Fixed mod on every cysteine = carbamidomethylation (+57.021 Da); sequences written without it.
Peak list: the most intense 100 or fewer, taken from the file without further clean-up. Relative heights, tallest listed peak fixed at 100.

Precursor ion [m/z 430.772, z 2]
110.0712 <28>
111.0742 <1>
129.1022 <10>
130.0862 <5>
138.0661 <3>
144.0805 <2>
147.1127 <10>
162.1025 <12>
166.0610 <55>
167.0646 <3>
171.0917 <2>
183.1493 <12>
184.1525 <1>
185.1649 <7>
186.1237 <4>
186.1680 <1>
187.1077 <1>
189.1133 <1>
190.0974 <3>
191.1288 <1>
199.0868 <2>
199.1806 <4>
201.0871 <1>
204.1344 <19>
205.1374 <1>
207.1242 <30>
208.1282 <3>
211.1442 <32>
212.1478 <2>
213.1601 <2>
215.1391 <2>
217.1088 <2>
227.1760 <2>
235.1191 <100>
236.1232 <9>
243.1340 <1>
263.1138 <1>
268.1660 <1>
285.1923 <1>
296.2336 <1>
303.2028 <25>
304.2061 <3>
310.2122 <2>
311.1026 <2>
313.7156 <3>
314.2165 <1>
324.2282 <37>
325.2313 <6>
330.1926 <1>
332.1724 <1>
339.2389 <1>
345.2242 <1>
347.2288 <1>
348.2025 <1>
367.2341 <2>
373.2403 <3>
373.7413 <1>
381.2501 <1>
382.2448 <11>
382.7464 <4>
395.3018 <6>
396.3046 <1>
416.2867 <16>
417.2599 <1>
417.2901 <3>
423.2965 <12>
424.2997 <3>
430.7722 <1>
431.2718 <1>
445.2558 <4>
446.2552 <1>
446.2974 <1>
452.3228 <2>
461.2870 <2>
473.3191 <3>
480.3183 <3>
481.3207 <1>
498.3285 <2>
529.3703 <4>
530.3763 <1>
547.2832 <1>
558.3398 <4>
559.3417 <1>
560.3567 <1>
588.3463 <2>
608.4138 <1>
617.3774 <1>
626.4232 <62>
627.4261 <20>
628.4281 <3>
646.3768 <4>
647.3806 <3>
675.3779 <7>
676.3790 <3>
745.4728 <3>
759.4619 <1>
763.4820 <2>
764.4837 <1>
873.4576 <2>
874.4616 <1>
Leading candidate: PHPIIVGK
ID confidence: almost certain, 99%
PTMs: none; Elemental formula: C41H69N11O9; Calculated mass: 859.5280 Da; Species: Dehalobacter restrictus; Peptide ends: one end was not made by the enzyme
Fragment ions: 147.1127 -> y1 | 204.1344 -> y2 | 303.2028 -> y3 | 416.2867 -> y4 | 529.3703 -> y5 | 626.4232 -> y6 | 313.7156 -> y6^2 | 763.4820 -> y7 | 382.2448 -> y7^2 | 235.1191 -> b2 | 332.1724 -> b3 | 445.2558 -> b4 | 558.3398 -> b5 | 129.1022 -> y1-H2O | 130.0862 -> y1-NH3 | 186.1237 -> y2-H2O | 187.1077 -> y2-NH3 | 285.1923 -> y3-H2O | 217.1088 -> b2-H2O | 207.1242 -> a2 | 417.2599 -> a4 | 430.7722 -> prec^2 | 183.1493 -> PI-CO internal | 185.1649 -> IV-CO internal | 199.1806 -> II-CO internal | 211.1442 -> PI internal | 213.1601 -> IV internal | 227.1760 -> II internal | 324.2282 -> PII internal | 348.2025 -> HPI internal | 423.2965 -> PIIV internal | 461.2870 -> HPII internal | 480.3183 -> PIIVG internal | 110.0712 -> H immonium | 111.0742 -> H immonium iso1 | 184.1525 -> PI-CO internal iso1 | 186.1680 -> IV-CO internal iso1 | 205.1374 -> y2 iso1 | 208.1282 -> a2 iso1 | 212.1478 -> PI internal iso1 | 236.1232 -> b2 iso1 | 304.2061 -> y3 iso1 | 314.2165 -> y6^2 iso1 | 325.2313 -> PII internal iso1 | 382.7464 -> y7^2 iso1 | 417.2901 -> y4 iso1 | 424.2997 -> PIIV internal iso1 | 431.2718 -> prec^2 iso1 | 446.2552 -> b4 iso1 | 481.3207 -> PIIVG internal iso1 | 530.3763 -> y5 iso1 | 559.3417 -> b5 iso1 | 627.4261 -> y6 iso1 | 628.4281 -> y6 iso2 | 764.4837 -> y7 iso1

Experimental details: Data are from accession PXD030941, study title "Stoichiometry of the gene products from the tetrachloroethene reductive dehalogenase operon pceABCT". Sample organism: Dehalobacter restrictus. The proteins had been digested by trypsin. Instrument = Orbitrap Exploris 480; fragmentation = HCD.